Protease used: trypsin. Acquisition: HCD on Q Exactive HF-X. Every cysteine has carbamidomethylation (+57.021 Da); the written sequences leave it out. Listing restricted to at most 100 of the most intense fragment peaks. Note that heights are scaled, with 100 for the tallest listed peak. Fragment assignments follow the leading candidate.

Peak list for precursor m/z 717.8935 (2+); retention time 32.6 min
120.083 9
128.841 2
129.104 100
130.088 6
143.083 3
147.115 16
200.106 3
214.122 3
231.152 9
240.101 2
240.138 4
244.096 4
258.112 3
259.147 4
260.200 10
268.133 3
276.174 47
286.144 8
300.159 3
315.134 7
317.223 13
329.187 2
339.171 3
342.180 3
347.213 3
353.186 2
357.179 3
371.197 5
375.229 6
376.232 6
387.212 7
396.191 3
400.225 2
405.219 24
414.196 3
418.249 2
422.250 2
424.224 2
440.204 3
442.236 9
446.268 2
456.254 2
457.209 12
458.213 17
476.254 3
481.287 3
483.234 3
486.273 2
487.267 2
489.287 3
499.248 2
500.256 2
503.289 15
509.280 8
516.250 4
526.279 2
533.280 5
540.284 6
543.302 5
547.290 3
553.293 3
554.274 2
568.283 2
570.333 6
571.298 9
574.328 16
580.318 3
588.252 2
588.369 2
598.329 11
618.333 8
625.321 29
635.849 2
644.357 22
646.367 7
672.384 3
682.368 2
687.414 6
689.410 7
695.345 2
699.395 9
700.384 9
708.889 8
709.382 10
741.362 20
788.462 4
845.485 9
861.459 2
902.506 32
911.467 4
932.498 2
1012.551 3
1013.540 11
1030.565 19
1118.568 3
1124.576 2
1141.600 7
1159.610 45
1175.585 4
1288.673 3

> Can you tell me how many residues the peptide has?
14 residues.

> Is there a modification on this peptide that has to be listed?
No, there is none to report.

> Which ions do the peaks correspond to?
y1 (147.115) | y2 (260.200) | y3 (317.223) | y4 (446.268) | y5 (503.289) | y6 (574.328) | y7 (687.414) | y8 (788.462) | y9 (845.485) | y10 (902.506) | y11 (1030.565) | y12 (1159.610) | y13²⁺ (644.357) | b2 (276.174) | b3 (405.219) | b4 (533.280) | b8 (861.459) | b9 (932.498) | b11 (1118.568) | b12 (1175.585) | b13 (1288.673) | y1-H2O (129.104) | y1-NH3 (130.088) | y11-H2O (1012.551) | y11-NH3 (1013.540) | y12-H2O (1141.600) | y13-NH3²⁺ (635.849) | b2-NH3 (259.147) | b3-H2O (387.212) | b4-NH3 (516.250) | precursor-H2O²⁺ (708.889) | precursor-NH3²⁺ (709.382) | int EQ-H2O (240.101) | int GEG (244.096) | int EQ (258.112) | int EGI (300.159) | int EQG (315.134) | int GGTI (329.187) | int IAGE (371.197) | imm(F) (120.083)

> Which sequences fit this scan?
1. FKEQGGTIAGEGIK | 0.99

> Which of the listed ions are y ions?
y1, y2, y3, y4, y5, y6, y7, y8, y9, y10, y11, y12 and y13.